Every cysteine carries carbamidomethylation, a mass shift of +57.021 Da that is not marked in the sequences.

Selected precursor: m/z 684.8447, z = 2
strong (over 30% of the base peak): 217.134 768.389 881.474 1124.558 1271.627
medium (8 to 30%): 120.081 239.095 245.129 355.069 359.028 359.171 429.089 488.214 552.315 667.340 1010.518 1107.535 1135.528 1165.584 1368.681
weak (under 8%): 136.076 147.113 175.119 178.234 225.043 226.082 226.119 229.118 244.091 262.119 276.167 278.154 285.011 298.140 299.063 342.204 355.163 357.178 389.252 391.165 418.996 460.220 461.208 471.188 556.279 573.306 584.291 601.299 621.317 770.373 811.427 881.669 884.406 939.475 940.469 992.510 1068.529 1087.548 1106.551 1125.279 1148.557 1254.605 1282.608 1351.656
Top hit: PFNEITDYLTR (prob. 99%)
Modified residues: none
Backbone bonds with an ion: 10 of 10
Protein: RNA exonuclease 5 (LOC113495914, A0A7E5VR12)
Residues: 294-304
Neutral mass: 1367.675 Da
Order not shown by the fragments: none
Ion assignments: Imm-F = 120.081; Imm-Y = 136.076; y1 = 175.119; a2 = 217.134; internal NE-H2O = 226.082; internal NE = 244.091; b2 = 245.129; internal FN = 262.119; y2 = 276.167; internal NEI = 357.178; b3 = 359.171; y3 = 389.252; a4 = 460.220; b4-NH3 = 471.188; b4 = 488.214; y4 = 552.315; a5 = 573.306; b5 = 601.299; y5 = 667.340; y6 = 768.389; y7 = 881.474; y8-H2O = 992.510; y8 = 1010.518; y9-H2O = 1106.551; y9-NH3 = 1107.535; y9 = 1124.558; y10-NH3 = 1254.605; y10 = 1271.627; precursor = 1368.681

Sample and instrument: The study's record names Spodoptera frugiperda and Trichoplusia ni. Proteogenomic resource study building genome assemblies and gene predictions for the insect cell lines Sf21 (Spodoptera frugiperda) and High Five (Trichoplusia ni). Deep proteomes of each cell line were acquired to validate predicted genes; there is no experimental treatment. Conditions of this sample: strain: High Five; material: cells; extract: tryptic peptides, high pH reversed-phase prefractionated; method: MaxQuant Andromeda peak list, HCD FTMS. Enzymatic digestion was performed using trypsin. The peak lists were processed by MaxQuant, which moves fragments of known charge to their 1+ m/z.